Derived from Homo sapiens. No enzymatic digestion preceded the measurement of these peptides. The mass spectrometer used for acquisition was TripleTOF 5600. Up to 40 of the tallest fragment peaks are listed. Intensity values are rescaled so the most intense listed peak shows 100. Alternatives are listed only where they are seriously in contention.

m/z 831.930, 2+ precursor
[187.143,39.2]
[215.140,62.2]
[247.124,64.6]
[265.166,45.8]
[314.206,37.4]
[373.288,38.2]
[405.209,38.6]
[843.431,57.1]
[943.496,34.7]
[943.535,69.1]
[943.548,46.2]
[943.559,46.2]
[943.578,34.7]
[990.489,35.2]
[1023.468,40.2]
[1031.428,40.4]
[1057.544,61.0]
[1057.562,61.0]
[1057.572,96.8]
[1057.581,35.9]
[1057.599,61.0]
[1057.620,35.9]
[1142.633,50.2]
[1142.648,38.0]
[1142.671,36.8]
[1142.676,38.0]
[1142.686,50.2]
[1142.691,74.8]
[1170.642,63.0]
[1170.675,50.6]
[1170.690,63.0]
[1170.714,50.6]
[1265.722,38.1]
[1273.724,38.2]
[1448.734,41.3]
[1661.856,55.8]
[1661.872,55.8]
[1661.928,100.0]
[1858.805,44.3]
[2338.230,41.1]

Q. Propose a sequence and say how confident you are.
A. TIVLRGSTDNLMDDI (prob. 99%)

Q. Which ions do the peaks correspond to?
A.
247.124,y2
1023.468,y9
1448.734,y13
215.140,b2
314.206,b3
943.535,b9
1057.562,b10
1170.642,b11
187.143,a2
1142.648,a11

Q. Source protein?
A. T-complex protein 1 subunit theta (CCT8, P50990), residues 374 to 388.